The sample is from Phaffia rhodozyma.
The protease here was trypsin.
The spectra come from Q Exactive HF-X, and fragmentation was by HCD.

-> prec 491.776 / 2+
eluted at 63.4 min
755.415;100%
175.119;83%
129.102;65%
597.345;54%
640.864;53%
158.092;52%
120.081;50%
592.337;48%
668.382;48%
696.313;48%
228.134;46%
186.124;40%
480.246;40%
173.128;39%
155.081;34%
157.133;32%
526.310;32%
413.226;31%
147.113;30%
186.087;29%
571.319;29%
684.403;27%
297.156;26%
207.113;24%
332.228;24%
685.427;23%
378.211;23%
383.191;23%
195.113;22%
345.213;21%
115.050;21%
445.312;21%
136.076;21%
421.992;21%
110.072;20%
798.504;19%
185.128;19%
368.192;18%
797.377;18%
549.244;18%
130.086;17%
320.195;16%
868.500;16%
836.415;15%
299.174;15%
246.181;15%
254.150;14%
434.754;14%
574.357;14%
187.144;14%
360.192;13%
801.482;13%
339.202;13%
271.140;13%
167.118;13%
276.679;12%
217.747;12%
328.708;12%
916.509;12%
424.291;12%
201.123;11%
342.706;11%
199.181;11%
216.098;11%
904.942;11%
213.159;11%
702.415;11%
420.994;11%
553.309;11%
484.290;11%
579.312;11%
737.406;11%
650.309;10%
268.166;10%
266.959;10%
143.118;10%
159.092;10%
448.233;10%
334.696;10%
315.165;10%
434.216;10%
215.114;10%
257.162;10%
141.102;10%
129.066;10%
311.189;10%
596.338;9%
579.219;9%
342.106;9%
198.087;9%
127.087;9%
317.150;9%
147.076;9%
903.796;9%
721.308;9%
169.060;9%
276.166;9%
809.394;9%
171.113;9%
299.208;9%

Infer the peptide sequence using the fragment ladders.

The 2+ precursor at m/z 491.776 corresponds to a neutral mass of 981.537 Da.

y ions, from the C-terminus, starting at water plus a proton (19.018):
y1 175.119: +156.101 = R
y2 276.166: +101.047 = T
y3 413.226: +137.060 = H
y4 526.310: +113.084 = L/I
y5 597.345: +71.035 = A
y6 668.382: +71.037 = A
y7 755.415: +87.033 = S
y8 868.500: +113.085 = L/I
Last y ion to MH+: 114.04 = maybe N, or G + G

b ions read from the N-terminal end; the starting point is a proton (1.007):
b? 115.050: +114.043 = maybe N, or G + G
b? 228.134: +113.084 = L/I
b? 315.165: +87.031 = S

These steps get as far as <114.043>LSAALHTR, leaving the gaps open. I and L are not distinguished.

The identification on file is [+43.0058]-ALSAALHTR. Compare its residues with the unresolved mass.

- [+43.0058]-A: calculated 114.043, observed 114.043
Whole peptide: calculated 981.536 Da, measured 981.537.

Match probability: 85%
Fragment annotation: 175.12 (y1 +R); 276.17 (y2 +T); 413.23 (y3 +H); 526.31 (y4 +L); 597.35 (y5 +A); 299.17 (y5(2+)); 668.38 (y6 +A); 334.70 (y6(2+)); 755.42 (y7 +S); 378.21 (y7(2+)); 868.50 (y8 +L); 434.75 (y8(2+)); 115.05 (b1 +[+43.0058]-A); 228.13 (b2 +L); 315.17 (b3 +S); 158.09 (y1-17); 737.41 (y7-18); 297.16 (b3-18); 368.19 (b4-18); 110.07 (immonium H)